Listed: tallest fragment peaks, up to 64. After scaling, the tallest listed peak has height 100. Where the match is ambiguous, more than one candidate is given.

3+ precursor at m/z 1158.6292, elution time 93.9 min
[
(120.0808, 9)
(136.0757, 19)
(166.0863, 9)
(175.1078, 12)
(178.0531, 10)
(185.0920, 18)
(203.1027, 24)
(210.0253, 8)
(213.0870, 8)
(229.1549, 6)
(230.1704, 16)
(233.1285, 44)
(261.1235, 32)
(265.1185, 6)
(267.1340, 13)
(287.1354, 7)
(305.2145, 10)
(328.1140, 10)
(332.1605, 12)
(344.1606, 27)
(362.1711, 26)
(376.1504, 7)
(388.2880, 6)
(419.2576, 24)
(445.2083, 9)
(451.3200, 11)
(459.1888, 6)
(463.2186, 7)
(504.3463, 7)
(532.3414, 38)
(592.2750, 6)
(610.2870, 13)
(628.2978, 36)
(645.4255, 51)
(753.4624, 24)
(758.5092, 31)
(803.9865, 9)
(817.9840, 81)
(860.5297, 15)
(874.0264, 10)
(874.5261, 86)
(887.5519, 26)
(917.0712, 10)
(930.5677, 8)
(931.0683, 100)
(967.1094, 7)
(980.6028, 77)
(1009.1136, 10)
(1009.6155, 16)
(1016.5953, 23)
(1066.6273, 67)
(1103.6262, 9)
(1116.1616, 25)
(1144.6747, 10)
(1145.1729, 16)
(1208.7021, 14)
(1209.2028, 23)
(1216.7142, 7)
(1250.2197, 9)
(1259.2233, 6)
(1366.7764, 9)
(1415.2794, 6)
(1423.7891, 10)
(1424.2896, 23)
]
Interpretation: (tmtpro)-NIILEEGK(tmtpro)EILVGDVGQTVDDPYTTF 99%
Theoretical neutral mass: 3472.8474 Da
Share of listed intensity explained: 87%
Taxon: Mus musculus
Measured neutral mass: 3472.866 Da
Cleavage: one end was not made by the enzyme
Peak labels:
931.07,b11++
874.53,b10++
817.98,b9++
980.60,b12++
1066.63,b14++
645.43,b3+
233.13,int. PY-CO
532.34,b2+
628.30,y5+
261.12,int. PY
758.51,b4+
344.16,int. PYT-H2O
362.17,int. PYT
887.55,b5+
1116.16,b15++
203.10,int. TT
419.26,b1+
753.46,b8++
1209.20,b17++ iso1
1016.60,b6+
1424.29,b21++ iso1
136.08,imm. Y
185.09,int. DP-CO
1145.17,b16++ iso1
1009.62,b13++ iso1
1208.70,b17++
267.13,y2+
610.29,y5-H2O+
175.11,int. TT-CO
305.21,whole tag
1009.11,b13++
1144.67,b16++
328.11,int. DDP
1423.79,b21++
1250.22,b18-H2O++
120.08,imm. F
166.09,y1+
213.09,int. DP
376.15,int. DPY
504.35,a2+
463.22,int. PYTT
287.14,int. GQT
265.12,int. YT
1415.28,b21-NH3++
1259.22,b18++

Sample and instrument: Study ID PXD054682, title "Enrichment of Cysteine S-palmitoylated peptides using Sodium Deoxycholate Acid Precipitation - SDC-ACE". Organisms in this study: Acyrthosiphon pisum and Mus musculus. Recorded for this sample: material: tissue membrane protein fraction (pooled TMT mix of six tissues); tmt channels: kidney, heart, brain, liver, brown adipose tissue, white adipose tissue (2 replicates each), tissue mixture; extract: SDC-ACE enriched de-palmitoylated peptides; method: TMTpro labelling, high pH RP fractionation, Orbitrap Exploris 480, HCD; fraction: high pH fraction 05. Cleaved with trypsin. The peptide ions were fragmented by HCD.